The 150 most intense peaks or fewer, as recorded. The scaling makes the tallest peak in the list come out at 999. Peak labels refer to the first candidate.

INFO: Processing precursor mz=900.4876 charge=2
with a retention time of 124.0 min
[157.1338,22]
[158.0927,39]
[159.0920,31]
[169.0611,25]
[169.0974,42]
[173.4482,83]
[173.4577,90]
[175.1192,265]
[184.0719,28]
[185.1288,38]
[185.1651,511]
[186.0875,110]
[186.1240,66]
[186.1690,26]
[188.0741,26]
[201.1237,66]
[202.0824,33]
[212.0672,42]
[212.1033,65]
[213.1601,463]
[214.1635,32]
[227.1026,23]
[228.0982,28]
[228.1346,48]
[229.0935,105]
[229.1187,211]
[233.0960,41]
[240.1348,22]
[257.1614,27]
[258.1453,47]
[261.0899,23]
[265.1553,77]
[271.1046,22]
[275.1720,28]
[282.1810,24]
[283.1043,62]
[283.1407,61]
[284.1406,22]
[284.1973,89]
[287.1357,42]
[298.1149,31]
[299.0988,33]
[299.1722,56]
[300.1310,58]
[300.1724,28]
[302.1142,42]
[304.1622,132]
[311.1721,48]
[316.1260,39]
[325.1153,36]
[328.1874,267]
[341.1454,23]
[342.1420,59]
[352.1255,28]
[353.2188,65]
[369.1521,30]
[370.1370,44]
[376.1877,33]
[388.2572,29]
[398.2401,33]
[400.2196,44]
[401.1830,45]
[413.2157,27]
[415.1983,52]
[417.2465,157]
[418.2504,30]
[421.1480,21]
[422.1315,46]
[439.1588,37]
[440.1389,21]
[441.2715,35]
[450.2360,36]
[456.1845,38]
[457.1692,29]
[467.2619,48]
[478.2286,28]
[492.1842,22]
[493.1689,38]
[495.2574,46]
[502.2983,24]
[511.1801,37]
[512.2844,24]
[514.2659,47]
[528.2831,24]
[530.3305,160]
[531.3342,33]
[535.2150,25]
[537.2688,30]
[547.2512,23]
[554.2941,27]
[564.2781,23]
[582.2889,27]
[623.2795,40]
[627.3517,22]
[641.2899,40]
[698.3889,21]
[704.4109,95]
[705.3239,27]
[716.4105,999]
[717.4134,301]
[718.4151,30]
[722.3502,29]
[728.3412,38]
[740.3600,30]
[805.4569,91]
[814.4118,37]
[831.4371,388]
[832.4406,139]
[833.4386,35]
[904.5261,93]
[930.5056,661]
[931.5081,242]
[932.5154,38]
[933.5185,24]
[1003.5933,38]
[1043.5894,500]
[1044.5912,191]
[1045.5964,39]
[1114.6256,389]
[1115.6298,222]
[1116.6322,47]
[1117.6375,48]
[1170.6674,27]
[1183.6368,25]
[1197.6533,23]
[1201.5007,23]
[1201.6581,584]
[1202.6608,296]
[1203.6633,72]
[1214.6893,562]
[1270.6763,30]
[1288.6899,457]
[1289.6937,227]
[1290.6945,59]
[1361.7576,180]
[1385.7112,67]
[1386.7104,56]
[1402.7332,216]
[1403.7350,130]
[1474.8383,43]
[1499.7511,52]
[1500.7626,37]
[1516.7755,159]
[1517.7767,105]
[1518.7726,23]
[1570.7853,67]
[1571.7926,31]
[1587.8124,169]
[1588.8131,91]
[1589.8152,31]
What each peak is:
157.1338,int(LA-CO)
158.0927,y1-NH3
159.0920,Imm-W
175.1192,y1
184.0719,int(NS-H2O)
185.1288,int(LA)
185.1651,a2
186.0875,int(AN)
186.1690,a2 isotope
202.0824,int(NS)
213.1601,b2
214.1635,b2 isotope
229.0935,int(NN)
284.1973,b3
287.1357,y2-NH3
298.1149,int(NNS-H2O)
299.1722,int(LAN)
300.1310,int(ANN)
300.1724,int(WL)
302.1142,int(DW)
304.1622,y2
316.1260,int(NNS)
328.1874,int(IVD)
398.2401,b4
400.2196,y3-NH3
401.1830,int(VDW)
413.2157,int(LANN)
415.1983,int(DWL)
417.2465,y3
418.2504,y3 isotope
495.2574,b5-NH3
512.2844,b5
514.2659,int(IVDW)
528.2831,int(DWLI)
530.3305,y4
531.3342,y4 isotope
582.2889,b6-NH3
716.4105,y5
717.4134,y5 isotope
718.4151,y5 2nd isotope
740.3600,b8-NH3
814.4118,y6-NH3
831.4371,y6
832.4406,y6 isotope
833.4386,y6 2nd isotope
930.5056,y7
931.5081,y7 isotope
932.5154,y7 2nd isotope
933.5185,y7 3rd isotope
1043.5894,y8
1044.5912,y8 isotope
1045.5964,y8 2nd isotope
1114.6256,y9
1115.6298,y9 isotope
1116.6322,y9 2nd isotope
1117.6375,y9 3rd isotope
1201.6581,y10
1202.6608,y10 isotope
1203.6633,y10 2nd isotope
1270.6763,y11-H2O
1288.6899,y11
1289.6937,y11 isotope
1290.6945,y11 2nd isotope
1385.7112,y12-NH3
1386.7104,y12-NH3 isotope
1402.7332,y12
1403.7350,y12 isotope
1499.7511,y13-NH3
1500.7626,y13-NH3 isotope
1516.7755,y13
1517.7767,y13 isotope
1518.7726,y13 2nd isotope
1570.7853,y14-NH3
1571.7926,y14-NH3 isotope
1587.8124,y14
1588.8131,y14 isotope
1589.8152,y14 2nd isotope
Potential peptides:
#1 VLANNSSAIVDWLIER	99%
Modified residues: none
Elemental formula: C80H130N22O25
Precursor mass error: +1.6 ppm
Cleavages seen: 14 of 15
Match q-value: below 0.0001
Organism: Fusobacterium nucleatum
Stretches of unproven order: V1-L2

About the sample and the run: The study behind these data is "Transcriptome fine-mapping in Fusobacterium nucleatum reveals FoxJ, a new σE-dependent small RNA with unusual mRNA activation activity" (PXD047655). Source organism: Fusobacterium nucleatum subsp. nucleatum ATCC 23726. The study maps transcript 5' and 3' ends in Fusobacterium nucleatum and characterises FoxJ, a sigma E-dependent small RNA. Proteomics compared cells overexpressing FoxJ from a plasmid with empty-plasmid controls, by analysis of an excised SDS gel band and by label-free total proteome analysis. The sample: strain: ATCC 23726; material: cells; genome: NZ_CP028109.1. Enzymatic digestion was performed using trypsin. How were the spectra acquired? On Orbitrap Fusion, using HCD.